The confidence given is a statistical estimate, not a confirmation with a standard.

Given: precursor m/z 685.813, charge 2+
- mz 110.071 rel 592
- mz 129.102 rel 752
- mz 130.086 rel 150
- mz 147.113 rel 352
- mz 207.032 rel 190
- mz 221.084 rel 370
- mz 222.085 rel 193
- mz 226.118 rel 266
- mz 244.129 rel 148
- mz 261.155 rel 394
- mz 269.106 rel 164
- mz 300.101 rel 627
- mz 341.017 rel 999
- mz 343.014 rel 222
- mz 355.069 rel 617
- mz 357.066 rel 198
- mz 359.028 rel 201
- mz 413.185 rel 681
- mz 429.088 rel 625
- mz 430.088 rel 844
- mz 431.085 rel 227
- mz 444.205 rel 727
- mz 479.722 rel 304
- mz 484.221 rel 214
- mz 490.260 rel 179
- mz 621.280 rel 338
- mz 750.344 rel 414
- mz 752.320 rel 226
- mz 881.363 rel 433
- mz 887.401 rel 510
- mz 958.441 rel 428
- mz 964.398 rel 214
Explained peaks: 110.071 immonium H, 129.102 y1-H2O, 130.086 y1-NH3, 147.113 y1, 244.129 y2-NH3, 261.155 y2, 269.106 int(HM), 300.101 b3, 413.185 b4, 444.205 y7++, 479.722 y8++, 484.221 b5, 490.260 y4, 621.280 b6, 750.344 y6, 752.320 b7, 881.363 b8, 887.401 y7, 958.441 y8, 964.398 b9-H2O
Call: AN[Ammonia-loss]MLAHMETQNK
How sure: favoured, 70%
Alternatives: something else, outside chance, 30%
Neutral mass: 1369.611 Da

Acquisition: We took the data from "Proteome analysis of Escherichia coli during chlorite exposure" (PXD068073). Sampled organism(s): Escherichia coli. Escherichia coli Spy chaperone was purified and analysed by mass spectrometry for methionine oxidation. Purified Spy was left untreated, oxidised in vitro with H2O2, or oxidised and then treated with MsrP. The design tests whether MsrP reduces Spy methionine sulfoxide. Proteolysis: trypsin. The data come from Orbitrap Astral.